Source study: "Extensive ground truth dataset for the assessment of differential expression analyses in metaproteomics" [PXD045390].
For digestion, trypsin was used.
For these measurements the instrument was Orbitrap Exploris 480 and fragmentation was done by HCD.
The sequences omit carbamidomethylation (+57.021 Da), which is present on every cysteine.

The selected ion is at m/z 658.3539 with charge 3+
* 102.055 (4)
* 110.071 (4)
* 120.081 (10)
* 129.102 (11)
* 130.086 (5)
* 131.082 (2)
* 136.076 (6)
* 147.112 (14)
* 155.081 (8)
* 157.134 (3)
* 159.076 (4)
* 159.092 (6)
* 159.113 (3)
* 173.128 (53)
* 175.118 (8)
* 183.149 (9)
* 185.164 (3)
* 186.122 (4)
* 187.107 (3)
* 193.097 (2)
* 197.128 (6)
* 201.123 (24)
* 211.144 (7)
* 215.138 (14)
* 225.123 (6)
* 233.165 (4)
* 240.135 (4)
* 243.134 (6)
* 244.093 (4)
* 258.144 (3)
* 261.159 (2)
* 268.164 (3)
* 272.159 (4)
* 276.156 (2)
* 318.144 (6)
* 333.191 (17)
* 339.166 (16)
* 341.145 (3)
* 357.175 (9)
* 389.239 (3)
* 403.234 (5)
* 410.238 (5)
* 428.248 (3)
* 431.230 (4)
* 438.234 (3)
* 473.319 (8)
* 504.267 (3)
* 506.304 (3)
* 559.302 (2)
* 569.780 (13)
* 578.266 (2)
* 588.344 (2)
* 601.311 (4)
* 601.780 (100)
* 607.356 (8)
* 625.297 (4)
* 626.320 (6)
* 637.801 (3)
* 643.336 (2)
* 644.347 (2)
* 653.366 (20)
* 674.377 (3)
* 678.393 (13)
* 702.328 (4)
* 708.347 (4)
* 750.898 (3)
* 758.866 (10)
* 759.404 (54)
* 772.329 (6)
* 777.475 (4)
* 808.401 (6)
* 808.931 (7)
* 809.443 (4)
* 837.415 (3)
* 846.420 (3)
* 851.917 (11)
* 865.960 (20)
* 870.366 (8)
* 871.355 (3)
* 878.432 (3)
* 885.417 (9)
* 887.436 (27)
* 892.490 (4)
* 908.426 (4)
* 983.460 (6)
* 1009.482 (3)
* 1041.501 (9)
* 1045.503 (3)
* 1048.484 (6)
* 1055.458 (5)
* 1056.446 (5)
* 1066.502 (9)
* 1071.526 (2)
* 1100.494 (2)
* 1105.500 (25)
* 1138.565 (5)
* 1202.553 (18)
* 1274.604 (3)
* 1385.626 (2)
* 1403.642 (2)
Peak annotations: 759.404 is y13 2+ | 865.960 is y15 2+ | 653.366 is y11 2+ | 339.166 is b3-H2O | 215.138 is a2 | 357.175 is b3 | 175.118 is y1 | 473.319 is y4 | 808.931 is y14 2+ | 243.134 is b2 | 136.076 is immonium Y | 225.123 is b2-H2O | 102.055 is a1 | 750.898 is y13-NH3 2+ | 438.234 is b4-H2O | 588.344 is y5
Putative IDs:
#1 ELNVPDIRDYAVDIGKR [0.90]
Calculated monoisotopic mass: 1972.0378 Da | Error: +1.1 ppm | Intensity explained: 23% | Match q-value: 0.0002 | Observed mass: 1972.040 Da | Order not shown by the fragments: E1-L2, P5-D6, I7-V12, I14-K16
Another precursor seems to contribute: IPGYIM[+15.9949]YEWK [z=2] - 147.112 is y1 | 211.144 is b2 | 268.164 is b3 | 333.191 is y2 | 431.230 is b4 | 625.297 is y4 | 772.329 is y5 | 885.417 is y6 | 1048.484 is y7 | 1105.500 is y8 | 1202.553 is y9